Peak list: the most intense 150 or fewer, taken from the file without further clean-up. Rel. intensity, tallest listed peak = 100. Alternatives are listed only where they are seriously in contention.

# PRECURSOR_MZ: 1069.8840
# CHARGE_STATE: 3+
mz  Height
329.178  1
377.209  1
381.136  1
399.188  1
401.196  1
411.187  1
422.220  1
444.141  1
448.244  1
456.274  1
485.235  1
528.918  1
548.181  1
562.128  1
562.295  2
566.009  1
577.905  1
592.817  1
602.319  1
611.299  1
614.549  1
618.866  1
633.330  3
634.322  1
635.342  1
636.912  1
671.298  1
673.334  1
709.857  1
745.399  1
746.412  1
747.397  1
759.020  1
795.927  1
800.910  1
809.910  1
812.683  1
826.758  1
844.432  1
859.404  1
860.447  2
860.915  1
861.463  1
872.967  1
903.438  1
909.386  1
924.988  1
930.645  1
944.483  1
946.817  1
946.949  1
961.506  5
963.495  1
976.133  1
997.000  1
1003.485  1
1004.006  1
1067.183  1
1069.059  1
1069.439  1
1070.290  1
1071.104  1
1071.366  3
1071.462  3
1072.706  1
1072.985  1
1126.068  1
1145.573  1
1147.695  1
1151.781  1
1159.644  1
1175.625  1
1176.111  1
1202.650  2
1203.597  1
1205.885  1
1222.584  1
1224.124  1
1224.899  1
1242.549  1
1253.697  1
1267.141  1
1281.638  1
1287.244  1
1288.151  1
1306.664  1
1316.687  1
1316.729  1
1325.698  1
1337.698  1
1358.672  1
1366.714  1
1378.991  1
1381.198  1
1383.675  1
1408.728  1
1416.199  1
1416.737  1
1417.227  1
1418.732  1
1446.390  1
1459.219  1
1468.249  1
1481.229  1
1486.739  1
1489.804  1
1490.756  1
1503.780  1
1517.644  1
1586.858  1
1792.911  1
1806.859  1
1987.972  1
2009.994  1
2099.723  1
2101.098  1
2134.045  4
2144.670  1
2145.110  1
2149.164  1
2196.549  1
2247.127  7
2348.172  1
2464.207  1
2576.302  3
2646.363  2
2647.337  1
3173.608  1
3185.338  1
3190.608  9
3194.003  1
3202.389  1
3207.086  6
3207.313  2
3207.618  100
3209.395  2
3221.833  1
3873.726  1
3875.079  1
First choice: no peptide assigned
Observed mass: 3206.630 Da

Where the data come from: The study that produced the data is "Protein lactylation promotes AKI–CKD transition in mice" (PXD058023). Species sampled: Mus musculus. Sample details: material: kidney. Protease for the digest: trypsin. The instrument in this experiment was timsTOF Pro. Processing: isotope clusters collapsed and converted to charge 1; other peaks left as measured.